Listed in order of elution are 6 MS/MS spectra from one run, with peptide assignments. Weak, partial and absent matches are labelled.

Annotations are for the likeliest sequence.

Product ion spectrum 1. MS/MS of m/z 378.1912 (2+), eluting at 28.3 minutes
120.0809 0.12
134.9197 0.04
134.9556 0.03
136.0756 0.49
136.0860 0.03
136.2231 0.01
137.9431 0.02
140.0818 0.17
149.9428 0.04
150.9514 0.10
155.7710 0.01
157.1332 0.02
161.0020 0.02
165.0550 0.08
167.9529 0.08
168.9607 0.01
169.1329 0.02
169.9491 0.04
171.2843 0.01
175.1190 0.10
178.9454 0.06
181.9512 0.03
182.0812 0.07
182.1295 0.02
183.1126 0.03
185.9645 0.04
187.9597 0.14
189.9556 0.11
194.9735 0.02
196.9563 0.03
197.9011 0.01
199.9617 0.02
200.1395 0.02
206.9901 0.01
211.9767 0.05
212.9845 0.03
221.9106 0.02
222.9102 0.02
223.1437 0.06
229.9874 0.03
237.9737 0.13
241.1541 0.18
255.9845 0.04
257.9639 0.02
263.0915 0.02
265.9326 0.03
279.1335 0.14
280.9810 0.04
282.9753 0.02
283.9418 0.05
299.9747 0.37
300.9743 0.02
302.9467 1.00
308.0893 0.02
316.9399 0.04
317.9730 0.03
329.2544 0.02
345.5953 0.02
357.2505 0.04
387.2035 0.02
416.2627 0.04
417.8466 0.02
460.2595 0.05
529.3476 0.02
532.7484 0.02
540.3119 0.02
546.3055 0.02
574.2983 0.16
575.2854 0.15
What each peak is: nothing assigned
Assignment: unknown

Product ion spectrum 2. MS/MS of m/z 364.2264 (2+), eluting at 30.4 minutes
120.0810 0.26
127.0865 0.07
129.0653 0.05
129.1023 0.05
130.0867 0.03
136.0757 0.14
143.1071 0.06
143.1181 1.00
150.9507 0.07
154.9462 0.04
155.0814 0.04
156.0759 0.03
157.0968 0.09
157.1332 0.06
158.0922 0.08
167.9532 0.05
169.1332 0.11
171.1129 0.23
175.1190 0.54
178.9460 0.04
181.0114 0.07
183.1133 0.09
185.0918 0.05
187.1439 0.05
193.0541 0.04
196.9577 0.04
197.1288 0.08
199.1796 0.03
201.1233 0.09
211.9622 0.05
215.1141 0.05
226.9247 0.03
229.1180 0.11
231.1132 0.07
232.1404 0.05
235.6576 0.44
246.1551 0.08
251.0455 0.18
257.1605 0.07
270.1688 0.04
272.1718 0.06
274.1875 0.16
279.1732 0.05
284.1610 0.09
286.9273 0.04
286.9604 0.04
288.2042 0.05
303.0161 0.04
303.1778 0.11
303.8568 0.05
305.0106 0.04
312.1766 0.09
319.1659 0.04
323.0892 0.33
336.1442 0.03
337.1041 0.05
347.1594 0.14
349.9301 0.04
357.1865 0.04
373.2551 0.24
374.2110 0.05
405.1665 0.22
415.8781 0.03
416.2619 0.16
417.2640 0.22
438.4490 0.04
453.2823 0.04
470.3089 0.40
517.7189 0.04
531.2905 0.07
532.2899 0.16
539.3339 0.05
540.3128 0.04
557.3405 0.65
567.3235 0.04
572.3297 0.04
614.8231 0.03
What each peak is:
a(2): 143.1181
y(5): 557.3405
y(1): 175.1190
y(4)^2+: 235.6576
y(4): 470.3089
y(3): 373.2551
b(2): 171.1129
y(2): 274.1875
internal PV-28: 169.1332
internal SP-28: 157.0968
internal IS-18: 183.1133
internal SPV: 284.1610
internal IS: 201.1233
y(1)-17: 158.0922
internal PV: 197.1288
y(2)-17: 257.1605
y(5)^2+: 279.1732
internal SP: 185.0918
y(5)-18: 539.3339
y(4)-17: 453.2823
y(5)-18^2+: 270.1688
y(5)-17: 540.3128
Assignment: GISPVVR
Reliability: 0.80
Other possibilities: none close

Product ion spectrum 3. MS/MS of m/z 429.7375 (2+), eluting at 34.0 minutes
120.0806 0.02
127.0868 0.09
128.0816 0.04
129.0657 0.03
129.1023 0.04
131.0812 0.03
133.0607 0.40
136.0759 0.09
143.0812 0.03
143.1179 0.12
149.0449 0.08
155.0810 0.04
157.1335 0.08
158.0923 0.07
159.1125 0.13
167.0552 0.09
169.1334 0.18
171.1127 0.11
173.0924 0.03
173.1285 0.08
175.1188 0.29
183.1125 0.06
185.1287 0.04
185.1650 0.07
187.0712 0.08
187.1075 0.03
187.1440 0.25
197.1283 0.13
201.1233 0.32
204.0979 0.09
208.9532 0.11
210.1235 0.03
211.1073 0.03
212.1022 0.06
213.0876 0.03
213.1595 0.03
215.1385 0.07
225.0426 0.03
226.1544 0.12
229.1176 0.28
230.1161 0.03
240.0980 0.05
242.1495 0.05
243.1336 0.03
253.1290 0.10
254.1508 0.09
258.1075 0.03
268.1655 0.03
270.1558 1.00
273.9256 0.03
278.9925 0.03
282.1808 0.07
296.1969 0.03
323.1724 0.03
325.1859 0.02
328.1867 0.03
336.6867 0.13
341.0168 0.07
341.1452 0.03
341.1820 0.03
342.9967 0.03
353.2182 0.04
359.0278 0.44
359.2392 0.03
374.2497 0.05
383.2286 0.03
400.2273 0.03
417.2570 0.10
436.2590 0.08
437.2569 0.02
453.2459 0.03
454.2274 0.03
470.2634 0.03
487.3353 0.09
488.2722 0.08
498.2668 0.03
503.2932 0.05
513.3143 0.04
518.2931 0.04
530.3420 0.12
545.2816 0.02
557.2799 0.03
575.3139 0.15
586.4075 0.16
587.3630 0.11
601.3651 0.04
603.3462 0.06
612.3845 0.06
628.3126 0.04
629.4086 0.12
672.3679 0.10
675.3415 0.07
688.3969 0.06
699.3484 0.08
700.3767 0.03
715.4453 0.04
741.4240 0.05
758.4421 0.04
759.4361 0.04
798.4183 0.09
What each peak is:
y(1): 175.1188
y(5): 575.3139
y(6)^2+: 336.6867
a(2): 159.1125
y(6): 672.3679
b(5)-18: 436.2590
y(1)-17: 158.0923
y(4): 518.2931
b(2): 187.1075
b(4): 341.1820
b(4)-18: 323.1724
Assignment: SVPGLTER
Reliability: 0.45
Other possibilities: none close

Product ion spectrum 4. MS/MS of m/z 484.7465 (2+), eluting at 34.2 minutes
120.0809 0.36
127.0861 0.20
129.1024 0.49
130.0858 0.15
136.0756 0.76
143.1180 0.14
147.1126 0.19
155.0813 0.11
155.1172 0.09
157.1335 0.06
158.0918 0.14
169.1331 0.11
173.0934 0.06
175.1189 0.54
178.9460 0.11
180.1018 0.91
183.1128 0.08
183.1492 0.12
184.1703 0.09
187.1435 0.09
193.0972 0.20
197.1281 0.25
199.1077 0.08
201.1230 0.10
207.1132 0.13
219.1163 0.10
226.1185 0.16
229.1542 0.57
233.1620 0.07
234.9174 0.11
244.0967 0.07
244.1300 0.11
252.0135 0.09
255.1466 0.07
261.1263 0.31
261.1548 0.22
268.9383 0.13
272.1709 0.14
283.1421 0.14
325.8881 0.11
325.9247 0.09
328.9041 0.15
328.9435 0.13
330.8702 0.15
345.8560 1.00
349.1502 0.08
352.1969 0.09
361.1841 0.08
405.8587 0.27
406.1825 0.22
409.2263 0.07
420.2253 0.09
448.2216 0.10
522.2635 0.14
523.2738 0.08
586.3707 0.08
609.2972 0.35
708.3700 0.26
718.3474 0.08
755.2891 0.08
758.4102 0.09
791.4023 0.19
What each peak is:
y(1)-18: 129.1024
imm(F): 120.0809
y(5): 609.2972
b(2): 261.1263
y(6): 708.3700
b(2)-64: 197.1281
y(2): 261.1548
y(7)-64: 791.4023
y(1): 147.1126
y(1)-17: 130.0858
y(4): 522.2635
y(2)-17: 244.1300
Assignment: IM(+15.99)VSNFNK
Reliability: 0.85
Other possibilities: none close
Bonds covered: 5 of 7
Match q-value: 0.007
Protein match: NAD+ dependent glutamate dehydrogenase (PTSG_03508, F2U5T7)

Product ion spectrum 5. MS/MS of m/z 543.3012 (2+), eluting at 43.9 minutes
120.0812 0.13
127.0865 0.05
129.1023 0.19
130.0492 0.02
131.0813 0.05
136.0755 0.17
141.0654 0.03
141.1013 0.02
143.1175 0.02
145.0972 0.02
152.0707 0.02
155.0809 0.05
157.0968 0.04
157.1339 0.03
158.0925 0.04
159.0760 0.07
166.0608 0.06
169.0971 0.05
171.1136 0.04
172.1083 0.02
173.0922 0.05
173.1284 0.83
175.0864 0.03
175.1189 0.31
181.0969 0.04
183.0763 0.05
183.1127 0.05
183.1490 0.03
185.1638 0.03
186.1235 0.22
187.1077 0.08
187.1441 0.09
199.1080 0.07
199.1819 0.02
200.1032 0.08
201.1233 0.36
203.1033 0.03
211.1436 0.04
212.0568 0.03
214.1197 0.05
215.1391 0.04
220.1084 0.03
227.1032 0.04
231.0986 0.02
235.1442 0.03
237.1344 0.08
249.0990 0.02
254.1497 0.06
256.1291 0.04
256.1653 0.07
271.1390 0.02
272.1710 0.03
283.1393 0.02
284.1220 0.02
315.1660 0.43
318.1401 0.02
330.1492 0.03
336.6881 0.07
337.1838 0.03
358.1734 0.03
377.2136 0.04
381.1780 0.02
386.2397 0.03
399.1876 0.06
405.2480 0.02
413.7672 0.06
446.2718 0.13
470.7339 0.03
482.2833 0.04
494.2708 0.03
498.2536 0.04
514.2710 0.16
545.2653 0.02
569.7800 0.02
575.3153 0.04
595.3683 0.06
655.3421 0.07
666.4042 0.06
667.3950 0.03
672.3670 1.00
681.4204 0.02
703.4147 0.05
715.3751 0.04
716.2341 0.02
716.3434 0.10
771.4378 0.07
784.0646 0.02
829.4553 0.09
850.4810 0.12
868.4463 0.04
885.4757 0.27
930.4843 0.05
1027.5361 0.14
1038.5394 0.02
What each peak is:
y(6): 672.3670
a(2): 173.1284
b(3): 315.1660
b(2): 201.1233
y(1): 175.1189
y(8): 885.4757
internal NV-28: 186.1235
y(4): 446.2718
internal PE-28: 199.1080
y(6)^2+: 336.6881
y(7): 771.4378
y(6)-17: 655.3421
internal PETA: 399.1876
b(2)-18: 183.1127
internal NV: 214.1197
internal TA: 173.0922
internal TA-18: 155.0809
y(1)-17: 158.0925
internal PE: 227.1032
internal PETAV: 498.2536
y(5): 575.3153
y(8)-17: 868.4463
y(7)-18^2+: 377.2136
internal AV: 171.1136
internal ET-28: 203.1033
internal AV-28: 143.1175
internal ET: 231.0986
internal TA-28: 145.0972
Assignment: SINVPETAVR
Reliability: 0.90
Other possibilities: none close
Bonds covered: 6 of 9
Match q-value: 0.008
Protein match: Pre-mRNA-splicing factor SYF1 (PTSG_07671, F2UHF7)

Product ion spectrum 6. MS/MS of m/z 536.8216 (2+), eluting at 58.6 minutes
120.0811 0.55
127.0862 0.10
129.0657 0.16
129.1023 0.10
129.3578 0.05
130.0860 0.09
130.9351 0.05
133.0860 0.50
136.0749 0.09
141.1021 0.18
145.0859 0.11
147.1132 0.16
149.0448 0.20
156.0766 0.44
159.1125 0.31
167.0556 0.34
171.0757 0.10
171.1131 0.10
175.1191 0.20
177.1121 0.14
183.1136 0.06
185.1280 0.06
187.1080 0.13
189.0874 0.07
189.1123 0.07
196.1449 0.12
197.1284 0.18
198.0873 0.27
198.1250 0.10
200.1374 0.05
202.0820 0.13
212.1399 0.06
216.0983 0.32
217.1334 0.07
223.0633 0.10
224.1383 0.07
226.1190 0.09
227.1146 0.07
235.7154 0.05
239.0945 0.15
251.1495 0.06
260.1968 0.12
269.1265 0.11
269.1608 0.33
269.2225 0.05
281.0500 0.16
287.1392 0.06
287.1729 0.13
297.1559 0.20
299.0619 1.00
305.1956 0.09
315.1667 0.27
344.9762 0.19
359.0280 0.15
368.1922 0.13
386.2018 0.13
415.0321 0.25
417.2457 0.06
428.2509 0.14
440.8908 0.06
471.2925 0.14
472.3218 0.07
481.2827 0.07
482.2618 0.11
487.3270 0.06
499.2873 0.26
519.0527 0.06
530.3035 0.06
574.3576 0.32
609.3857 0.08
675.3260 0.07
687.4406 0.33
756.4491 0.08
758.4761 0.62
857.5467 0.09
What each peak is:
y(6): 758.4761
y(4): 574.3576
b(3): 315.1667
b(5): 499.2873
b(3)-18: 297.1559
y(1): 175.1191
b(4): 428.2509
a(5): 471.2925
a(3): 287.1729
b(5)-17: 482.2618
b(5)-18: 481.2827
y(3): 487.3270
b(2)-17: 183.1136
b(2): 200.1374
Assignment: AKDIASRRR
Reliability: 0.70
Other possibilities: none close

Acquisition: Proteins were subjected to digestion with trypsin.